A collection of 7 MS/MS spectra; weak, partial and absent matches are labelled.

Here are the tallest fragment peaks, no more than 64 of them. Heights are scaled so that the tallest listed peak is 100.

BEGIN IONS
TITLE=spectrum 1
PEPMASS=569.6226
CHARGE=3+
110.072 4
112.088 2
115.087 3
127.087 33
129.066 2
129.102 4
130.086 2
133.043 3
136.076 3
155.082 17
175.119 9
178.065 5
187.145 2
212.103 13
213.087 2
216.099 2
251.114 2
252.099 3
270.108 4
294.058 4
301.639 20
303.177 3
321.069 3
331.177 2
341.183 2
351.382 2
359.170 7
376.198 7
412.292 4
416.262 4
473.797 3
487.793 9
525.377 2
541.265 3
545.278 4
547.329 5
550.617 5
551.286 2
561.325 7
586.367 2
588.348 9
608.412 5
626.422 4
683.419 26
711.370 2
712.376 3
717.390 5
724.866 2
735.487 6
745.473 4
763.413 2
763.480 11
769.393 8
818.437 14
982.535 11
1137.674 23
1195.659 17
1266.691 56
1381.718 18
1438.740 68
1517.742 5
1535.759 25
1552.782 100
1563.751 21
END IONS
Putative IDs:
* GPNGDAGRP(ox)GEPGLLGAR | likely
Peak annotations: 175.119 -> y1 | 303.177 -> y3 | 416.262 -> y4 | 586.367 -> y6 | 683.419 -> y7 | 982.535 -> y10 | 1195.659 -> y12 | 1266.691 -> y13 | 1381.718 -> y14 | 1438.740 -> y15 | 1552.782 -> y16 | 550.617 -> y17^3 | 155.082 -> b2 | 1535.759 -> y16-NH3 | 251.114 -> b3-H2O | 252.099 -> b3-NH3 | 127.087 -> a2 | 129.066 -> int(AG) | 212.103 -> int(PN) | 112.088 -> imm. R-NH3

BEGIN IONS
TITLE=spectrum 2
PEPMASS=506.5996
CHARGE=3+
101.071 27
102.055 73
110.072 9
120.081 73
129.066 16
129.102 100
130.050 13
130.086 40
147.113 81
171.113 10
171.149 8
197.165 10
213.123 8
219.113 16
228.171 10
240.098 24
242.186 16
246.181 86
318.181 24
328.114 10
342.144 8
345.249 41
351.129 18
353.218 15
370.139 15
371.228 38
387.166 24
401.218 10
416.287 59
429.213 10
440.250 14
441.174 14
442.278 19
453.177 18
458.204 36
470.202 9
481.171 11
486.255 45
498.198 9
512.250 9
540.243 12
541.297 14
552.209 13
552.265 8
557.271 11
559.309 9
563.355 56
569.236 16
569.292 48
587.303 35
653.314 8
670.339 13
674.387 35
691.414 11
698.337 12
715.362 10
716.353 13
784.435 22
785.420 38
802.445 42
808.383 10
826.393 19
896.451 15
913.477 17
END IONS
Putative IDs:
* KLEDTEQ(-nh3)QFAVVK | toss-up
* KLEDTEQQ(-nh3)FAVVK | long shot
Peak annotations (first sequence): 147.113 -> y1 | 246.181 -> y2 | 345.249 -> y3 | 416.287 -> y4 | 563.355 -> y5 | 691.414 -> y6 | 802.445 -> y7 | 242.186 -> b2 | 371.228 -> b3 | 486.255 -> b4 | 587.303 -> b5 | 129.102 -> y1-H2O | 130.086 -> y1-NH3 | 228.171 -> y2-H2O | 674.387 -> y6-NH3 | 785.420 -> y7-NH3 | 913.477 -> y8-H2O | 353.218 -> b3-H2O | 569.292 -> b5-H2O | 698.337 -> b6-H2O | 559.309 -> a5 | 171.113 -> int(AV) | 219.113 -> int(FA) | 240.098 -> int(Q(-nh3)Q) | 318.181 -> int(FAV) | 387.166 -> int(Q(-nh3)QF) | 458.204 -> int(Q(-nh3)QFA) | 101.071 -> imm. Q | 102.055 -> imm. E | 120.081 -> imm. F

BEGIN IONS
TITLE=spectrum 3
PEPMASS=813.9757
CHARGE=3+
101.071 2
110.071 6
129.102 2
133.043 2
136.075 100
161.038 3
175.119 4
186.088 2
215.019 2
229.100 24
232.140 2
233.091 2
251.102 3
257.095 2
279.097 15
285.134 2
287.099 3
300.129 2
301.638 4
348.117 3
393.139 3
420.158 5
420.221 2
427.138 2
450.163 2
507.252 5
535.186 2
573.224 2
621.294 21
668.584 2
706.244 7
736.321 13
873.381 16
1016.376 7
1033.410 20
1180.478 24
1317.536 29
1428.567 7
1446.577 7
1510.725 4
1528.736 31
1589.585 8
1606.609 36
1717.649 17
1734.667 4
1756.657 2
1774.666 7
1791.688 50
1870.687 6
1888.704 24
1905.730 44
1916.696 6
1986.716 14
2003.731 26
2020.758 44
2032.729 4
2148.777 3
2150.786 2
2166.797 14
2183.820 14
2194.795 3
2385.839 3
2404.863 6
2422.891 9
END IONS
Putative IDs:
* C(pyrocam)IYDNGQC(cam)EHFC(cam)HDNSSTGR | likely
Peak annotations: 175.119 -> y1 | 232.140 -> y2 | 420.221 -> y4 | 507.252 -> y5 | 621.294 -> y6 | 736.321 -> y7 | 873.381 -> y8 | 1033.410 -> y9 | 1180.478 -> y10 | 1317.536 -> y11 | 1446.577 -> y12 | 1606.609 -> y13 | 1734.667 -> y14 | 1791.688 -> y15 | 1905.730 -> y16 | 2020.758 -> y17 | 2183.820 -> y18 | 257.095 -> b2 | 420.158 -> b3 | 535.186 -> b4 | 706.244 -> b6 | 1016.376 -> y9-NH3 | 1428.567 -> y12-H2O | 1589.585 -> y13-NH3 | 1717.649 -> y14-NH3 | 1774.666 -> y15-NH3 | 1888.704 -> y16-NH3 | 2003.731 -> y17-NH3 | 2166.797 -> y18-NH3 | 229.100 -> a2 | 186.088 -> int(GQ) | 251.102 -> int(YD-CO) | 279.097 -> int(YD) | 285.134 -> int(HF) | 287.099 -> int(DNG) | 300.129 -> int(NGQ) | 393.139 -> int(YDN) | 427.138 -> int(C(cam)EH) | 450.163 -> int(YDNG) | 101.071 -> imm. Q | 110.071 -> imm. H | 133.043 -> imm. C(cam) | 136.075 -> imm. Y

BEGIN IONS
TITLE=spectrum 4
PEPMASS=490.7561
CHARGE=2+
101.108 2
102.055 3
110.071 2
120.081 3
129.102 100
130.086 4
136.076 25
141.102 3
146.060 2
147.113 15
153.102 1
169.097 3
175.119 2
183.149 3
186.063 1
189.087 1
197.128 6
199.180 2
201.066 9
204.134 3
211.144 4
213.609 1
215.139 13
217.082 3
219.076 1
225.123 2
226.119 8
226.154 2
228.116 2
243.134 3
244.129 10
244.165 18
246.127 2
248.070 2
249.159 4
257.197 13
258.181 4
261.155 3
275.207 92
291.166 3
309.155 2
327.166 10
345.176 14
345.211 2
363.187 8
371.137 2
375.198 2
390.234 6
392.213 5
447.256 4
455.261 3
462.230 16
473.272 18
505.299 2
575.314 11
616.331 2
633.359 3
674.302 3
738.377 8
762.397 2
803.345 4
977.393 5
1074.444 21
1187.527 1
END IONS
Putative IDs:
* ELYLSNNK | near certain
Peak annotations: 147.113 -> y1 | 261.155 -> y2 | 375.198 -> y3 | 462.230 -> y4 | 575.314 -> y5 | 738.377 -> y6 | 243.134 -> b2 | 129.102 -> y1-H2O | 130.086 -> y1-NH3 | 244.129 -> y2-NH3 | 225.123 -> b2-H2O | 102.055 -> a1 | 215.139 -> a2 | 101.108 -> imm. K | 136.076 -> imm. Y

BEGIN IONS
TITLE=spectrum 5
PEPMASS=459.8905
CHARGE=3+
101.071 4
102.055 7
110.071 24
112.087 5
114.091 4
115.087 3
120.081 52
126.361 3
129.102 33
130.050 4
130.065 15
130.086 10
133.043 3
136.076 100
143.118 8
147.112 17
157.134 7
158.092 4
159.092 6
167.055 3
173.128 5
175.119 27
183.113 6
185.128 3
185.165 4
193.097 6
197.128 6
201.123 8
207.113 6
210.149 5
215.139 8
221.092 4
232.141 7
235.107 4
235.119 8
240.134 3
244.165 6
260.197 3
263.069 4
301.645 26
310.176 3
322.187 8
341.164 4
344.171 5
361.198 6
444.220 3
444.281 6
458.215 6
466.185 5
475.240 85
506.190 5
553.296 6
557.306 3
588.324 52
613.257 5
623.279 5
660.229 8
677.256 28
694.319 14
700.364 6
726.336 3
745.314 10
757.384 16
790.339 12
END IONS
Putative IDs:
* KDM(ox)N(deam)GNIINWR | very likely
Peak annotations: 175.119 -> y1 | 361.198 -> y2 | 475.240 -> y3 | 588.324 -> y4 | 506.190 -> b4 | 677.256 -> b6 | 790.339 -> b7 | 158.092 -> y1-NH3 | 344.171 -> y2-NH3 | 458.215 -> y3-NH3 | 613.257 -> b6-CH4SO | 660.229 -> b6-NH3 | 726.336 -> b7-CH4SO | 112.087 -> imm. R-NH3 | 159.092 -> imm. W

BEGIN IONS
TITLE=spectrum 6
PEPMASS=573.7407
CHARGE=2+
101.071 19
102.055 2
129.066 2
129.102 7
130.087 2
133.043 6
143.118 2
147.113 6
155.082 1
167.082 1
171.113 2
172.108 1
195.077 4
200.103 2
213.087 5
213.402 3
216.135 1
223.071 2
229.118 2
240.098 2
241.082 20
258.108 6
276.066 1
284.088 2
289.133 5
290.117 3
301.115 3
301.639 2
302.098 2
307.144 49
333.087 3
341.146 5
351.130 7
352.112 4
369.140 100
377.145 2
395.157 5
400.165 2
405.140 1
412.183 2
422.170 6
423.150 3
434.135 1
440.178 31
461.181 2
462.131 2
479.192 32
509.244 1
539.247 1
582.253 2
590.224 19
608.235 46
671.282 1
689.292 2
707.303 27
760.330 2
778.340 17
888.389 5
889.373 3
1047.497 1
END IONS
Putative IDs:
* EE(-h2o)QAVEGDC(cam)K | toss-up
* E(-h2o)EQAVEGDC(cam)K | toss-up
Peak annotations (first sequence): 147.113 -> y1 | 307.144 -> y2 | 422.170 -> y3 | 479.192 -> y4 | 608.235 -> y5 | 707.303 -> y6 | 778.340 -> y7 | 241.082 -> b2 | 369.140 -> b3 | 440.178 -> b4 | 539.247 -> b5 | 129.102 -> y1-H2O | 130.087 -> y1-NH3 | 289.133 -> y2-H2O | 290.117 -> y2-NH3 | 405.140 -> y3-NH3 | 461.181 -> y4-H2O | 590.224 -> y5-H2O | 689.292 -> y6-H2O | 760.330 -> y7-H2O | 888.389 -> y8-H2O | 889.373 -> y8-NH3 | 223.071 -> b2-H2O | 351.130 -> b3-H2O | 352.112 -> b3-NH3 | 423.150 -> b4-NH3 | 102.055 -> a1 | 213.087 -> a2 | 341.146 -> a3 | 412.183 -> a4 | 143.118 -> int(AV-CO) | 171.113 -> int(AV) | 172.108 -> int(QA-CO) | 200.103 -> int(QA) | 229.118 -> int(VE) | 240.098 -> int(E(-h2o)Q) | 276.066 -> int(DC(cam)) | 284.088 -> int(EGD-H2O) | 302.098 -> int(EGD) | 333.087 -> int(GDC(cam)) | 462.131 -> int(EGDC(cam)) | 101.071 -> imm. Q | 133.043 -> imm. C(cam)

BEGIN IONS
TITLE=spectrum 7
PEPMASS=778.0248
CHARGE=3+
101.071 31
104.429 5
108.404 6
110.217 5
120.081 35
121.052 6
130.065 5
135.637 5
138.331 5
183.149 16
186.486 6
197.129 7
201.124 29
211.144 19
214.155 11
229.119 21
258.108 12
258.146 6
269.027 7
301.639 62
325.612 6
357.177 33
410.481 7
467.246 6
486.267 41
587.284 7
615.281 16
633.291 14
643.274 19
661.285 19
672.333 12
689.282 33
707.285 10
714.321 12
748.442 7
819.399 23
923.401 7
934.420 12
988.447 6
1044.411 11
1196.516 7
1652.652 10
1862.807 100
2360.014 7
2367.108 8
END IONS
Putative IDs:
* VEQLPLTDAMFMDFGEPNQK plus a sodium ion in place of a proton (+21.982 Da), site not determined | toss-up
Peak annotations: 486.267 -> y4 | 672.333 -> y6 | 819.399 -> y7 | 934.420 -> y8 | 1862.807 -> y16 | 988.447 -> y17^2 | 229.119 -> b2 | 357.177 -> b3 | 258.146 -> y2-NH3 | 923.401 -> y16-NH3^2 | 201.124 -> a2 | 183.149 -> int(LP-CO) | 211.144 -> int(LP) | 258.108 -> int(EQ) | 101.071 -> imm. Q | 120.081 -> imm. F

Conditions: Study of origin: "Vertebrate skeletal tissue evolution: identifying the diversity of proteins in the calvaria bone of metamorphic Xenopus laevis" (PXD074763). Taxon: Xenopus laevis. Stage NF60 calvaria cleaned with collagenase/trypsin and dried, chondroitinase-treated, then extracted sequentially with 4 M guanidine (E1) and 0.5 M EDTA (E2). SP3 cleanup and trypsin digestion, reversed-phase nanoLC on UltiMate 3000 with Q Exactive HF-X, HCD. Digestion protease: trypsin. The instrument used was Q Exactive HF-X. The peak lists were processed by MaxQuant, which moves fragments of known charge to their 1+ m/z.